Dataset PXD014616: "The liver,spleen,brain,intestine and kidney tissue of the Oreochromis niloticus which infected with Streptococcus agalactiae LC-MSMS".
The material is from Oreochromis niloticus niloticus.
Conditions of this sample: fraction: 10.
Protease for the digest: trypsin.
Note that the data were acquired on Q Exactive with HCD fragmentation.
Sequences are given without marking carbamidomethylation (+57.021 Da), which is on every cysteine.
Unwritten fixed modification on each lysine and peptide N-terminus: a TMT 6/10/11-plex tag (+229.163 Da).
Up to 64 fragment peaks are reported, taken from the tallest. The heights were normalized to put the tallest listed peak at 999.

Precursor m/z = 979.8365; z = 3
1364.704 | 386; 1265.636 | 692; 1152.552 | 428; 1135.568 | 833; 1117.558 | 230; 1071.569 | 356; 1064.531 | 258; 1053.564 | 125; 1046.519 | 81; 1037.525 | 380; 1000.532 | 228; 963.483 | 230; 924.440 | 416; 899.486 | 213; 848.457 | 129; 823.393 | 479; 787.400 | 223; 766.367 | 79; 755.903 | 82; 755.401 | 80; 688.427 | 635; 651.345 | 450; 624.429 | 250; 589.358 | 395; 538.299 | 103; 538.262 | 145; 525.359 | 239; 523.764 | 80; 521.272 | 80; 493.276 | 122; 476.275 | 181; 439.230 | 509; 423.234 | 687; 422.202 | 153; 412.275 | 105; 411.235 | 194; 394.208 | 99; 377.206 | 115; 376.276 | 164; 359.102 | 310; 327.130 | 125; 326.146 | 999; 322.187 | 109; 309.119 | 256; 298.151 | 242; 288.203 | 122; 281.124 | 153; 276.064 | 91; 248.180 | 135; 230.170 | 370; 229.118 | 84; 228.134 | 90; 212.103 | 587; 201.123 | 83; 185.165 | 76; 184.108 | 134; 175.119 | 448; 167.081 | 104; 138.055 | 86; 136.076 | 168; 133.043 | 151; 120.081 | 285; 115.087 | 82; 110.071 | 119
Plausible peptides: {"M(+15.99)VLVCDTAPNNLVLDLTGDLDTFR": "99%"}
Mods: oxidation on M1
Elemental formula: C124[13C]4H210N31[15N]O42S2
Calculated monoisotopic mass: 2936.4826 Da
Precursor mass error: +1.7 ppm
Share of listed intensity explained: 79%
Organism: Oreochromis niloticus
Measured neutral mass: 2936.488 Da
Peaks accounted for: y1 175.119, y2 322.187, y3 423.234, y4 538.262, y5 651.345, y6 766.367, y7 823.393, y8 924.440, y9 1037.525, y10 1152.552, y11 1265.636, y12 1364.704, b1 377.206, b2 476.275, b3 589.358, b4 688.427, b5 848.457, b6 963.483, b7 1064.531, b8 1135.568, b2-CH4SO 412.275, b3-CH4SO 525.359, b4-CH4SO 624.429, b6-CH4SO 899.486, b7-CH4SO 1000.532, b7-H2O 1046.519, b8-CH4SO 1071.569, b8-H2O 1117.558, internal PN-CO 184.108, internal LD-CO 201.123, internal PN 212.103, internal NL 228.134, internal LD 229.118, internal CD 276.064, internal PNN 326.146, internal PNNL 439.230, internal PNNLV 538.299, F immonium 120.081, C(cam) immonium 133.043, whole tag 230.170